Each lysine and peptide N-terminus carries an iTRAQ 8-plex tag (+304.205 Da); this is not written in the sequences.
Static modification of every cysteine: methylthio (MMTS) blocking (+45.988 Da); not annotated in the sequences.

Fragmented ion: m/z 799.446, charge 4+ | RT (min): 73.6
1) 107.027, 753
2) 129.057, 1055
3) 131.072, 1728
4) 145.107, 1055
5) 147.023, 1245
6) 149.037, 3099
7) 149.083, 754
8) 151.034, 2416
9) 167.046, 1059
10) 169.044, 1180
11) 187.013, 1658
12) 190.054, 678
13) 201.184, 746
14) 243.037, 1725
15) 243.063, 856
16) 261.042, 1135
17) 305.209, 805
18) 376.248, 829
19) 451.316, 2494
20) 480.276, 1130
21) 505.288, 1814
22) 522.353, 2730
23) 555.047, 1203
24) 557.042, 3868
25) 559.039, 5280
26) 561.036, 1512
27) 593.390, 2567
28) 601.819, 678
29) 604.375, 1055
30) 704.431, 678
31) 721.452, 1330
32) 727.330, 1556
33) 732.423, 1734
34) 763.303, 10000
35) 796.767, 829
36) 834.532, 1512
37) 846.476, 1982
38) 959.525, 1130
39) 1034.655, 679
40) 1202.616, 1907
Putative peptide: AEVQNLGGELVVSGVDSAMSLIQAAK
Estimated confidence: very likely, 90%
Theoretical neutral mass: 3193.7478 Da
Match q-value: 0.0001
Protein match: Catenin alpha-1 (CTNNA1, P35221)
Location: 798-823
Taxon: Homo sapiens
Precursor neutral mass: 3193.755 Da
Residues whose order the peaks leave open: V3-Q4, L6-E9, L10-M19, S20-L21
Fragment ions: 451.316 -> y1 +K | 522.353 -> y2 +A | 593.390 -> y3 +A | 721.452 -> y4 +Q | 834.532 -> y5 +I | 1034.655 -> y7 +SL | 376.248 -> b1 +A | 505.288 -> b2 +E | 732.423 -> b4 +VQ | 846.476 -> b5 +N | 1202.616 -> b9 | 704.431 -> y4-17 | 305.209 -> tag ion

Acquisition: Origin (species): Homo sapiens. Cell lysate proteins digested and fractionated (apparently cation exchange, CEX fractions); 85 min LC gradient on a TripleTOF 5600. The sample: strain: Calu-3; material: cells. Peptides were produced with trypsin as the protease. Measurements were performed with TripleTOF 5600 as the instrument.